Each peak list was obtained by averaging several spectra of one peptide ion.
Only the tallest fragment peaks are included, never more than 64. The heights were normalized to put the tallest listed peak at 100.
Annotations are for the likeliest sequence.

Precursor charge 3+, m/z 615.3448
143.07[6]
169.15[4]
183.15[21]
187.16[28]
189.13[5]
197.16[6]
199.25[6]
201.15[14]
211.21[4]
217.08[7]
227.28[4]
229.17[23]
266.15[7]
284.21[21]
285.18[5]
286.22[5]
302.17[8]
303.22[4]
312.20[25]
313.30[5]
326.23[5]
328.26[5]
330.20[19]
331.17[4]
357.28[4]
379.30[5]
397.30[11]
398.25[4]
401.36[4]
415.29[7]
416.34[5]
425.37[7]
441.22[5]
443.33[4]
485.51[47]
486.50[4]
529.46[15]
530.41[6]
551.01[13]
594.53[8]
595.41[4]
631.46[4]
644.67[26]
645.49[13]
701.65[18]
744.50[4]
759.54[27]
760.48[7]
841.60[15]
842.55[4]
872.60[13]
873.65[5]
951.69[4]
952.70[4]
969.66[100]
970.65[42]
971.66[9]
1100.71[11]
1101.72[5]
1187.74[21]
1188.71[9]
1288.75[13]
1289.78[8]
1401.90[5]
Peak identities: 969.66: y8 | 485.51: y8(2+) | 970.65: y8 13C | 759.54: y6 | 644.67: y5 or y11(2+) | 312.20: b3-H2O | 229.17: b2 | 1187.74: y10 | 330.20: b3 | 701.65: y12(2+) | 529.46: y4 | 201.15: a2 | 872.60: y7 | 1288.75: y11 | 551.01: y9(2+) | 1100.71: y9 | 1188.71: y10 13C | 302.17: a3 | 1289.78: y11 13C | 594.53: y10(2+) | 425.37: b4-H2O | 760.48: y6 13C | 415.29: a4 | 530.41: y4 13C | 873.65: y7 13C | 1101.72: y9 13C | 1401.90: y12 | 211.21: b2-H2O | 443.33: b4 | 951.69: y8-H2O | 744.50: b7
Proposed sequence: LDTILTSMPIDDILRK, 0.99
Mods: none | Intensity explained: 68% | Bond coverage: 10 of 15 | Residues the ladder does not order: L1-D2, I13-K16

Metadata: Organism(s): Zea mays. These are HCD spectra. Fragment m/z values are accurate only to about 0.5.